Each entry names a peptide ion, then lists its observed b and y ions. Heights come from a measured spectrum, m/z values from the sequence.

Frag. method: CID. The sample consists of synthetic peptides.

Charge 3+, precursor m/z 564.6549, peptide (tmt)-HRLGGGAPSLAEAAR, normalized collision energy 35
175.12  80 y1
246.16  20 y2
262.17  30 b2^2
315.68  10 y6^2
317.19  200 y3
318.71  30 b3^2
347.22  10 b4^2
367.23  90 b1
375.73  40 b5^2
404.24  80 b6^2
407.72  170 y8^2
439.76  100 b7^2
443.24  10 y9^2
446.24  80 y4
471.75  220 y10^2
488.29  70 b8^2
500.26  30 y11^2
517.27  210 y5
523.33  80 b2
528.78  40 y12^2
531.80  280 b9^2
588.35  320 b10^2
623.86  270 b11^2
630.36  130 y6
663.37  50 y14^2
688.39  999 b12^2
693.44  30 b4
717.39  150 y7
723.90  519 b13^2
750.46  180 b5
759.42  370 b14^2
807.48  20 b6
814.44  300 y8
878.52  80 b7
885.48  20 y9
942.50  40 y10
999.52  20 y11
1056.54  30 y12
1169.63  30 y13

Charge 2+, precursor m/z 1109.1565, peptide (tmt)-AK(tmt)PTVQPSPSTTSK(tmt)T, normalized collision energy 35
477.32  70 y2
564.36  170 y3
634.39  30 b8^2
658.47  839 b2
665.40  70 y4
681.38  10 y11^2
766.45  110 y5
776.96  30 b11^2
827.48  50 b12^2
853.48  10 y6
856.57  210 b4
871.00  30 b13^2
950.54  569 y7
955.63  470 b5
959.06  350 y14^2
1037.57  130 y8
1049.63  839 b14^2
1083.69  789 b6
1134.62  999 y9
1180.75  30 b7
1262.68  110 y10
1267.78  240 b8
1361.75  90 y11
1451.86  50 b10
1462.80  50 y12
1552.91  50 b11
1559.85  859 y13
1653.96  80 b12
1740.99  60 b13
1917.11  20 y14

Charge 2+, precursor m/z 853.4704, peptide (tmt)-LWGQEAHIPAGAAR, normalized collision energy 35
317.19  18 y3
343.25  143 b1
374.21  18 y4
445.25  36 y5
526.28  71 b7^2
529.33  143 b2
542.30  999 y6
582.82  54 b8^2
586.36  107 b3
589.31  36 y12^2
631.35  18 b9^2
655.39  250 y7
666.87  18 b10^2
682.35  89 y13^2
695.38  18 b11^2
714.41  178 b4
730.90  178 b12^2
766.41  107 b13^2
792.45  303 y8
843.46  303 b5
863.48  321 y9
914.49  303 b6
992.53  178 y10
1051.55  785 b7
1120.59  107 y11
1164.64  749 b8
1177.61  410 y12
1332.73  18 b10
1363.69  375 y13
1531.82  89 b13

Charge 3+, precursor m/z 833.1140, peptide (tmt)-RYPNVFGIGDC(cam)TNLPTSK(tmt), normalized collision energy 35
331.21  40 y4^2
376.28  50 y1
386.27  30 b1
387.75  20 y5^2
430.25  20 b5^2
463.31  60 y2
503.79  60 b6^2
532.30  90 b7^2
549.33  30 b2
564.36  70 y3
575.31  80 y8^2
588.84  80 b8^2
617.35  50 b9^2
661.41  999 y4
674.86  440 b10^2
717.88  30 y11^2
746.39  30 y12^2
754.88  50 b11^2
760.43  30 b4
774.49  100 y5
805.40  80 b12^2
859.50  40 b5
862.42  400 b13^2
888.54  60 y6
918.97  859 b14^2
967.49  10 b15^2
975.00  10 y16^2
989.58  50 y7
1006.57  40 b6
1018.02  20 b16^2
1056.54  20 y17^2
1061.53  20 b17^2
1063.59  20 b7
1149.61  170 y8
1176.67  40 b8
1233.69  10 b9
1264.64  10 y9
1321.66  50 y10
1348.72  20 b10
1434.75  10 y11
1491.77  20 y12
1508.75  20 b11
1836.93  20 b14

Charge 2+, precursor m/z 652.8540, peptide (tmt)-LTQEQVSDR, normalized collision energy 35
290.15  20 y2
343.25  240 b1
377.18  60 y3
444.30  120 b2
476.25  50 y4
572.36  140 b3
604.30  370 y5
701.40  519 b4
733.35  90 y6
829.46  380 b5
861.41  130 y7
928.53  400 b6
962.45  579 y8
1015.56  90 b7
1130.59  999 b8

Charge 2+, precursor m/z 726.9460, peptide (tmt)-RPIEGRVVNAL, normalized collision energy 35
386.27  440 b1
469.79  130 b6^2
483.32  20 b2
519.32  40 b7^2
568.86  100 b8^2
596.41  160 b3
625.88  290 b9^2
661.40  360 b10^2
671.42  200 y6
728.44  10 y7
782.47  10 b5
857.48  20 y8
938.57  10 b6
970.57  10 y9
1067.62  999 y10

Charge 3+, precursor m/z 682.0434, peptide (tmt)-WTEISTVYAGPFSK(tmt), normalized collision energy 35
305.69  12 y3^2
354.22  537 y4^2
376.28  999 y1
382.73  225 y5^2
416.25  37 b1
418.25  200 y6^2
463.31  362 y2
499.78  250 y7^2
517.30  62 b2
549.31  100 y8^2
599.84  137 y9^2
610.38  200 y3
643.35  225 y10^2
646.34  300 b3
699.90  62 y11^2
707.43  912 y4
759.42  237 b4
764.45  862 y5
814.94  37 y13^2
835.49  625 y6
846.46  50 b5
947.50  50 b6
998.55  137 y7
1046.57  300 b7
1209.64  112 b8
1280.67  125 b9
1337.69  212 b10

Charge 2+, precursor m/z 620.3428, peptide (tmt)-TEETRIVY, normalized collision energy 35
182.08  20 y1
281.15  40 y2
331.22  60 b1
394.23  10 y3
423.73  500 b5^2
460.26  250 b2
480.27  370 b6^2
529.81  999 b7^2
550.33  30 y4
589.30  969 b3
651.38  789 y5
690.35  60 b4
780.43  150 y6
846.45  20 b5
909.47  80 y7
959.54  10 b6

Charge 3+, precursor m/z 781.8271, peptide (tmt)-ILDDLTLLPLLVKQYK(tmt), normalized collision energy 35
270.17  18 y2^2
343.25  339 b1
376.28  624 y1
398.25  71 y4^2
447.78  18 y5^2
456.34  392 b2
504.33  89 y6^2
539.34  500 y2
571.37  214 b3
609.39  500 y8^2
665.94  107 y9^2
667.40  999 y3
686.39  303 b4
722.48  357 y10^2
773.00  410 y11^2
795.49  535 y4
799.48  54 b5
829.54  125 y12^2
839.04  143 b13^2
887.06  125 y13^2
894.56  321 y5
900.52  196 b6
903.07  285 b14^2
944.57  89 y14^2
984.60  178 b15^2
1001.11  214 y15^2
1007.65  178 y6
1013.61  321 b7
1120.73  89 y7
1126.69  820 b8
1217.78  428 y8
1330.87  36 y9
1336.83  54 b10
1449.91  89 b11
1548.98  89 b12

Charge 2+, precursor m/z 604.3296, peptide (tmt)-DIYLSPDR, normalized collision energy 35
175.12  190 y1
290.15  40 y2
345.20  659 b1
387.20  150 y3
432.23  10 y7^2
458.28  350 b2
474.23  190 y4
587.31  210 y5
621.34  440 b3
734.43  609 b4
750.38  360 y6
821.46  929 b5
863.46  529 y7
918.51  50 b6
1033.54  999 b7

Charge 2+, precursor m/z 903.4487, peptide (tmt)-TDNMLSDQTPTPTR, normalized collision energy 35
331.22  50 b1
373.22  40 y3
446.24  370 b2
474.27  10 y4
560.29  100 b3
571.32  130 y5
672.37  70 y6
691.33  150 b4
738.34  20 y13^2
800.43  999 y7
804.41  170 b5
891.44  40 b6
915.45  50 y8
1002.49  180 y9
1006.47  989 b7
1115.57  120 y10
1134.53  110 b8
1235.58  160 b9
1246.61  70 y11
1360.65  430 y12
1433.68  80 b11
1475.68  80 y13
1631.78  50 b13

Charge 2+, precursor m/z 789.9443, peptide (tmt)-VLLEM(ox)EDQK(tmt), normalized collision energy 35
329.24  285 b1
442.32  285 b2
504.33  999 y2
555.41  285 b3
619.36  143 y3
684.45  285 b4
748.40  285 y4
831.48  143 b5
895.44  143 y5
960.53  285 b6
1024.48  143 y6
1075.55  856 b7
1137.57  143 y7
1250.65  285 y8

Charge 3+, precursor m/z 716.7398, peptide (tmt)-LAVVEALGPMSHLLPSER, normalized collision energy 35
301.17  10 y5^2
343.25  80 b1
391.19  20 y3
414.29  90 b2
426.24  50 y7^2
469.76  30 y8^2
488.25  879 y4
513.36  170 b3
535.28  30 y9^2
583.80  400 y10^2
601.33  509 y5
612.43  619 b4
668.86  190 y12^2
704.37  330 y13^2
741.47  320 b5
768.90  30 y14^2
774.44  480 b13^2
812.51  450 b6
818.43  50 y15^2
830.99  999 b14^2
851.47  240 y7
867.96  50 y16^2
879.51  30 b15^2
903.48  100 y17^2
923.03  30 b16^2
925.59  350 b7
938.51  210 y8
982.61  420 b8
987.55  150 b17^2
1069.55  30 y9
1079.67  10 b9
1166.60  220 y10
1210.71  60 b10
1223.62  180 y11
1297.74  60 b11
1336.70  20 y12

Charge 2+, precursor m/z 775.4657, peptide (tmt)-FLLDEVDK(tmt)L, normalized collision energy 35
377.24  230 b1
489.36  999 y2
490.32  430 b2
587.35  10 y8^2
603.41  210 b3
604.39  170 y3
703.46  150 y4
709.92  470 b8^2
718.43  989 b4
832.50  589 y5
847.48  200 b5
946.54  130 b6
947.52  330 y6
1060.61  350 y7
1061.57  959 b7
1173.69  210 y8